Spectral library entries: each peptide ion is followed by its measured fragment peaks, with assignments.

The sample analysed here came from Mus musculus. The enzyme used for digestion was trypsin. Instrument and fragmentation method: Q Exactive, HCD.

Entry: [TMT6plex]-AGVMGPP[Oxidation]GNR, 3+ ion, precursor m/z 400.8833
(104.053,502)[imm. M] (110.072,585) (112.087,78)[imm. R-NH3] (115.087,61)
(116.071,62) (120.081,65) (136.076,143) (155.081,121)[internal GP]
(157.097,83)[internal GV] (158.092,95)[y1-NH3] (175.119,481)[y1] (213.626,65)
(230.170,356)[intact tag] (248.181,165) (249.098,55) (255.145,54)
(272.135,56)[y2-NH3] (272.171,116) (278.645,105)[y5²⁺] (285.119,62)[internal P[Oxidation]GN]
(285.694,59) (286.196,64) (301.207,128)[b1] (317.202,64)
(329.192,77) (336.690,55) (337.148,59) (343.254,62)
(346.183,61)[y3] (358.228,651)[b2] (374.223,88) (376.275,255)
(386.156,64) (429.302,499)[a3] (430.285,182) (442.204,184)[y4-NH3]
(457.297,999)[b3] (458.177,67) (458.406,70) (459.231,948)[y4]
(459.369,69) (459.605,72) (473.328,330) (491.258,64)
(531.315,59) (540.297,67) (545.286,71) (556.282,170)[y5]
(558.306,125) (560.342,58)[a4] (588.342,191)[b4] (601.349,66)
(602.353,93) (613.305,223)[y6] (645.358,289)[b5] (659.584,69)
(659.978,85) (660.374,70) (661.238,56) (661.643,81)
(662.052,68) (1030.922,74) (1031.693,85) (1034.173,55)
Confidence: 90%

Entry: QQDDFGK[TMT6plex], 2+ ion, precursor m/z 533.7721
(101.071,127)[a1] (120.081,257)[imm. F] (146.092,165) (167.081,19)
(175.119,37) (176.160,19) (185.055,29) (188.159,18)
(190.053,101) (195.076,75) (198.058,33) (203.066,27)[internal DD-CO]
(211.119,187) (212.103,166) (222.087,34) (223.071,66)
(227.066,22) (230.170,288)[intact tag] (231.061,36)[internal DD] (235.108,41)
(239.114,180)[b2-H2O] (240.098,484)[b2-NH3] (241.082,23) (248.181,20)
(257.124,35)[b2] (272.088,20) (279.083,17) (282.156,24)
(337.114,35) (338.098,103) (354.140,94)[b3-H2O] (355.125,166)[b3-NH3]
(376.275,320)[y1] (389.109,45) (407.120,41) (424.146,71)
(433.297,999)[y2] (435.114,31) (452.140,54) (453.124,31)
(460.735,28)[y6-H2O²⁺] (469.168,143)[b4-H2O] (469.767,53) (470.152,45)[b4-NH3]
(475.343,27) (501.764,17) (516.253,65) (524.766,114)[parent-H2O²⁺]
(536.177,22) (554.187,23) (580.365,442)[y3] (619.396,48)
(659.869,19) (661.507,17) (675.289,21) (677.381,28)[y4-H2O]
(695.392,184)[y4] (792.408,34)[y5-H2O] (810.419,255)[y5] (873.376,17)
(890.399,29) (921.448,23)[y6-NH3] (1031.545,21) (1033.145,20)
Confidence: 99%

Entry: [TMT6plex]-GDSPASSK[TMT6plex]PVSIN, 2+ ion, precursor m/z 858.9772
(110.071,231) (133.043,63) (138.055,207) (153.077,65)
(164.979,63) (169.133,66)[internal PV-CO] (173.149,66) (175.119,104)
(176.159,65) (188.159,63) (197.128,79)[internal PV] (230.170,999)[intact tag]
(248.180,234) (284.160,95)[internal PVS] (287.192,92)[b1] (313.243,62)
(330.233,96) (402.218,886)[b2] (459.598,66) (461.256,155)[a3]
(489.250,303)[b3] (529.296,106)[y5] (580.836,227) (585.829,79)[b8-H2O²⁺]
(594.834,635)[b8²⁺] (629.345,65)[a5] (643.361,98)[b9²⁺] (657.339,136)[b5]
(659.567,64) (660.358,62) (661.598,79) (663.285,97)
(678.896,394) (681.349,66) (692.894,532)[b10²⁺] (700.418,100)[internal PASSK[TMT6plex]]
(714.415,68) (722.412,200) (727.404,196)[b11-H2O²⁺] (736.410,572)[b11²⁺]
(744.371,119)[b6] (750.319,81) (778.955,151) (787.450,82)
(792.951,169)[b12²⁺] (801.957,75) (813.394,64)[b7-H2O] (826.942,66)
(831.404,107)[b7] (848.430,216) (849.971,60)[parent-H2O²⁺] (850.466,525)[parent-NH3²⁺]
(886.555,62)[y6] (1031.536,106) (1031.657,76) (1034.082,101)
(1160.669,62) (1228.704,73)[y10] (1298.711,68)[y11-NH3] (1315.739,90)[y11]
(1542.799,92) (1544.809,75) (1559.814,101) (1562.841,106)
Confidence: 99%

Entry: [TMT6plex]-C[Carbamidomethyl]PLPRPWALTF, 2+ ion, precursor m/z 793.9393
(110.071,87) (112.087,48)[imm. R-NH3] (120.081,170)[imm. F] (136.075,51)
(159.091,50)[imm. W] (166.086,133)[y1] (173.149,129) (175.156,106)
(176.159,132) (183.149,68)[internal PL-CO] (186.153,61) (187.144,48)[internal LT-CO]
(188.159,131) (211.144,56)[internal PL] (212.139,138) (215.139,67)[internal LT]
(230.170,999)[intact tag] (237.134,325) (248.180,101) (254.161,103)[internal PR]
(256.144,230)[internal PW-CO] (267.133,206)[y2] (284.139,275)[internal PW] (299.191,56)
(355.176,303)[internal PWA] (362.205,971)[a1] (390.200,925)[b1] (427.249,100)[b5²⁺]
(447.271,49) (464.297,84)[internal PLPR] (467.261,169)[b6-NH3²⁺] (487.252,68)[b2]
(492.270,56) (520.265,51) (546.304,95) (554.817,105)
(568.814,51)[b7²⁺] (572.341,145)[a3] (590.335,190)[y10-H2O²⁺] (591.302,78)
(595.820,56)[b8-NH3²⁺] (600.336,549)[b3] (604.332,136)[b8²⁺] (646.877,191)
(660.875,107)[b9²⁺] (689.396,68) (697.402,108) (711.399,69)[b10²⁺]
(720.404,356) (734.386,78)[y6] (808.467,51) (836.463,414)[b5-NH3]
(987.538,195)[y8] (1050.609,131) (1119.596,51)[b7-NH3] (1179.663,70)[y10-H2O]
(1190.633,69)[b8-NH3] (1197.676,834)[y10] (1282.675,65) (1292.749,62)
(1357.706,168) (1428.743,224) (1429.741,380) (1431.752,242)
Confidence: 99%